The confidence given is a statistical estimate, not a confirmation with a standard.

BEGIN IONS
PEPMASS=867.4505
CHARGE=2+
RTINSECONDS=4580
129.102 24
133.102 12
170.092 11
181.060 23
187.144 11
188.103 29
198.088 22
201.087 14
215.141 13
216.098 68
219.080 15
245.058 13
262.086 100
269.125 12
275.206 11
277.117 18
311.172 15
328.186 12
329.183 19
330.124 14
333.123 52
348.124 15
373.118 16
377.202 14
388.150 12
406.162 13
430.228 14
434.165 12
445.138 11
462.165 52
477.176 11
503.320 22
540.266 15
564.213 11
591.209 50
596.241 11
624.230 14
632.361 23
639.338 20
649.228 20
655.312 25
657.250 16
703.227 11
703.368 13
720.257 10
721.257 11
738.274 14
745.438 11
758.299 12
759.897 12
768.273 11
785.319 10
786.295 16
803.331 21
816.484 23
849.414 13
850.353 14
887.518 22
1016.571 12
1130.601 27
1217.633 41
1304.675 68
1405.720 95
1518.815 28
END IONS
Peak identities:
  129.102 y1-H2O
  187.144 internal-TL-CO
  188.103 a2
  198.088 b2-H2O
  201.087 internal-EA
  215.141 internal-TL
  216.098 b2
  275.206 y2
  311.172 b3-H2O
  329.183 b3
  430.228 b4
  503.320 y4
  632.361 y5
  703.368 y13^2
  745.438 y6
  759.897 y14^2
  816.484 y7
  887.518 y8
  1016.571 y9
  1130.601 y10
  1217.633 y11
  1304.675 y12
  1405.720 y13
  1518.815 y14
Rank 1: NTLTSSNEAALEDIKK
Match confidence: firm, 99%
Mods: none
Chemical formula: C72H124N20O29
Theoretical neutral mass: 1732.8843 Da
Precursor error: +1.2 ppm
Explained intensity: 46%
Backbone bonds with an ion: 12 of 15
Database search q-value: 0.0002
Protein's organism: Saccharomyces cerevisiae
Observed mass: 1732.886 Da

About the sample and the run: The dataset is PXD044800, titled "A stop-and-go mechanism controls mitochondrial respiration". The material is from Saccharomyces cerevisiae. Enzyme: trypsin. The mass spectrometer was Orbitrap Exploris 480.